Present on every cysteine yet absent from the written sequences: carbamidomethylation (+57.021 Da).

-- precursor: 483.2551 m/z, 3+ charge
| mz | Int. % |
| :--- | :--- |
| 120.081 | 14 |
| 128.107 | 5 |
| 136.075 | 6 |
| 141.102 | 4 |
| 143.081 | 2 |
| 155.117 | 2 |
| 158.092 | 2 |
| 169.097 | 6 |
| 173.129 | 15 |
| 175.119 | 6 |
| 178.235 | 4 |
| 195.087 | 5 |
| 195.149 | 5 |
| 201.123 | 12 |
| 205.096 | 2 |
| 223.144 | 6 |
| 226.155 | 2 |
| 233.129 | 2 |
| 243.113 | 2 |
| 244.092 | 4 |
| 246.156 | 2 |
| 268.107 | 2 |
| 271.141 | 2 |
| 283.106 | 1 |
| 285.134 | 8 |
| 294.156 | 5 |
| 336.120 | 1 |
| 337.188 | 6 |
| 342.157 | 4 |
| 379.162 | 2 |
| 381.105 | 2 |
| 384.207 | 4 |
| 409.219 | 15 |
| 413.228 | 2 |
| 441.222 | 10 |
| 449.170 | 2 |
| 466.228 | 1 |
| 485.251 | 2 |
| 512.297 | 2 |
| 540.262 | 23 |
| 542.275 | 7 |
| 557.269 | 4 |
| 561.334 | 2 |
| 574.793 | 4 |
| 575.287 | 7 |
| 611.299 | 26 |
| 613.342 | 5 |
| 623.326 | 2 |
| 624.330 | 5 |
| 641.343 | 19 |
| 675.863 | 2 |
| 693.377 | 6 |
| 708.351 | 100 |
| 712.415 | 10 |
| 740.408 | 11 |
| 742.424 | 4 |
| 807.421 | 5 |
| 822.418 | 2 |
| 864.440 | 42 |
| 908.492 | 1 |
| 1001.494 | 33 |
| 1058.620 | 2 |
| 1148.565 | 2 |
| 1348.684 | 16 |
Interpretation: VTVFHGVPAMYAR [99%]
Mods: none
Calculated monoisotopic mass: 1446.7442 Da
Matched intensity: 81%
Neutral mass: 1446.743 Da
Peak identities:
708.351: y6
864.440: y8
1001.494: y9
611.299: y5
540.262: y4
641.343: b6
1348.684: y12
173.129: a2
409.219: y3
120.081: immonium F
201.123: b2
740.408: b7
712.415: a7
441.222: VFHG internal
285.134: FH internal
136.075: immonium Y
169.097: PA internal
175.119: y1
613.342: a6
195.087: HG internal
294.156: HGV internal
807.421: y7
624.330: y11^2+
342.157: FHG internal
141.102: PA-CO internal
574.793: y10^2+
158.092: y1-NH3
485.251: TVFH internal
623.326: b6-H2O
246.156: y2
1148.565: y10
908.492: b9

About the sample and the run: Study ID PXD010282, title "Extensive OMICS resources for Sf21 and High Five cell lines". Species in the dataset: Spodoptera frugiperda and Trichoplusia ni. Conditions of this sample: strain: High Five; material: cells; extract: tryptic peptides, high pH reversed-phase prefractionated; method: MaxQuant Andromeda peak list, HCD FTMS. The proteins were cleaved with trypsin. These are deconvoluted peaks, so an ion of higher charge, the precursor included, can appear at its 1+ m/z.